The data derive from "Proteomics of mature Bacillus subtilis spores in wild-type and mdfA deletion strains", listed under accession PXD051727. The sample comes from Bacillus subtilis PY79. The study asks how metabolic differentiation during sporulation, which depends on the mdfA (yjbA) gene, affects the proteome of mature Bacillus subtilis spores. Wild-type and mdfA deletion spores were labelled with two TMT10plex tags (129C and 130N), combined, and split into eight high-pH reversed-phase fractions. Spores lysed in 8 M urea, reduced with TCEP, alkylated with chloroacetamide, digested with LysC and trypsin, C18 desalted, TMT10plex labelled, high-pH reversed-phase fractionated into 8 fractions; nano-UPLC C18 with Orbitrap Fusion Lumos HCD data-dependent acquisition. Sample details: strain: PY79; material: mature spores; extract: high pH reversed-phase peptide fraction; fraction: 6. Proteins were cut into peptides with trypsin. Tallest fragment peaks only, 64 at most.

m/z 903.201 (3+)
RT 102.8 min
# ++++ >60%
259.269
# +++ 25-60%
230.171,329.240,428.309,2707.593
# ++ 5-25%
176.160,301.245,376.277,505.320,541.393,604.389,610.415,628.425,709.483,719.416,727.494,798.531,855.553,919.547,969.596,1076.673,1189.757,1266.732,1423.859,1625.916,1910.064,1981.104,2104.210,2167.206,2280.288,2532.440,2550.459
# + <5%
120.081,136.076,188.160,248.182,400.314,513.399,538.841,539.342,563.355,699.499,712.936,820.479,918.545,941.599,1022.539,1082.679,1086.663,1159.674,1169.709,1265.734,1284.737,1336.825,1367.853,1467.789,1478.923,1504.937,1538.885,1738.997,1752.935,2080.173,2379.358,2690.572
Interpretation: [TMT6plex]-VVISVAGNISDSFIK[TMT6plex]DVEK[TMT6plex]
Reliability: 0.99
Modified residues: a TMT 6/10/11-plex tag on the N-terminus, a TMT 6/10/11-plex tag on K15 and a TMT 6/10/11-plex tag on K19; Calculated monoisotopic mass: 2706.5776 Da; Matched intensity: 69%; Cleavages seen: 18 of 18; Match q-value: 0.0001; Source protein: Uncharacterized zinc protease YmxG (ymxG, Q04805); Measured neutral mass: 2706.581 Da; Order not shown by the fragments: none
What each peak is:
mz,ion
120.081,imm(F)
230.171,tag ion
301.245,a1
329.240,b1
376.277,y1
400.314,a2
428.309,b2
505.320,y2
513.399,a3
538.841,y5++
541.393,b3
604.389,y3
610.415,b4-H2O
628.425,b4
699.499,a5
709.483,b5-H2O
719.416,y4
727.494,b5
798.531,b6
855.553,b7
941.599,a8
969.596,b8
1076.673,y5
1082.679,b9
1169.709,b10
1189.757,y6
1266.732,b11-H2O
1284.737,b11
1336.825,y7
1423.859,y8
1538.885,y9
1625.916,y10
1738.997,y11
1910.064,y13
1981.104,y14
2080.173,y15
2104.210,b16
2167.206,y16
2280.288,y17
2379.358,y18
2707.593,parent